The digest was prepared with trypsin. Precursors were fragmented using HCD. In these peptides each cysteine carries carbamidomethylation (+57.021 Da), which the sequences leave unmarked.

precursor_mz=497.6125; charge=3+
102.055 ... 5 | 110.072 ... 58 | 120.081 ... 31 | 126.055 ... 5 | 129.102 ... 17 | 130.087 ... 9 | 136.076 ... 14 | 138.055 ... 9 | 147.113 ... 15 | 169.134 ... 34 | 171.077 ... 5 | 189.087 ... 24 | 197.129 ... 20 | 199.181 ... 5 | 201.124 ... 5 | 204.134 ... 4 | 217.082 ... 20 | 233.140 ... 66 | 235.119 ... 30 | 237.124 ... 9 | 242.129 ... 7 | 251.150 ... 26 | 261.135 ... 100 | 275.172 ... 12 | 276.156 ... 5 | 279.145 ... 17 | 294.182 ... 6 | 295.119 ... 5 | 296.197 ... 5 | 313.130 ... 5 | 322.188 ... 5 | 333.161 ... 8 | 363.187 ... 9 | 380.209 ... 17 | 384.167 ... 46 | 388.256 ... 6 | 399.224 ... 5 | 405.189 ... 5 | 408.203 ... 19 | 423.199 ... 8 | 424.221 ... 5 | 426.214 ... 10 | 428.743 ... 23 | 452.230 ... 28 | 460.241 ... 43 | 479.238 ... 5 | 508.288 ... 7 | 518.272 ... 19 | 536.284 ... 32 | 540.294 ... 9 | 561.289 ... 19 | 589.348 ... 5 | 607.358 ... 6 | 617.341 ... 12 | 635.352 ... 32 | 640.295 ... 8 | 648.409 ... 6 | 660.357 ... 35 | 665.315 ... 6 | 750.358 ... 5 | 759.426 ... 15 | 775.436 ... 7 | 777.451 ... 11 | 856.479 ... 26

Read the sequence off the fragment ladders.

The precursor is at m/z 497.6125, its charge is 3+, and its neutral mass is 1489.816 Da.

y ions: C-terminus first, starting mass water plus a proton (19.018):
y1 147.113: +128.095 = K
y2 276.156: +129.043 = E
y3 363.187: +87.031 = S
y4 460.241: +97.054 = P
y5 561.289: +101.048 = T
y6 660.357: +99.068 = V
y7 759.426: +99.069 = V
y8 856.479: +97.053 = P
How far from the last y ion to MH+? 634.34 = a stretch that the mass alone does not identify

b series | from N-terminus | start H+ (1.007):
b2 235.119: +234.112 = tentatively A + Y, or F + S, or H + P, order unknown
b4 423.199: +188.080 = tentatively G + M, or S + T, order unknown
b5 536.284: +113.085 = L/I
b6 635.352: +99.068 = V

That gives <gap 234.112><gap 188.080>LVPVVTPSEK; these steps do not settle the rest. L is written for L/I.

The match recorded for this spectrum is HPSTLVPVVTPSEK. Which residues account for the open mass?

HP weighs 234.112, for the gap of 234.112.
ST weighs 188.080, for the gap of 188.080.
The whole peptide comes to 1489.814 Da, against 1489.816 measured.

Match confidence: 0.99
Matched peaks: 102.055 immonium E | 110.072 immonium H | 129.102 y(1)-H2O | 130.087 y(1)-NH3 | 147.113 y(1) | 235.119 b(2) | 276.156 y(2) | 296.197 int VPV | 363.187 y(3) | 399.224 int PSTL | 405.189 b(4)-H2O | 423.199 b(4) | 428.743 y(8)²⁺ | 460.241 y(4) | 508.288 a(5) | 518.272 b(5)-H2O | 536.284 b(5) | 561.289 y(5) | 607.358 a(6) | 617.341 b(6)-H2O | 635.352 b(6) | 660.357 y(6) | 759.426 y(7) | 856.479 y(8)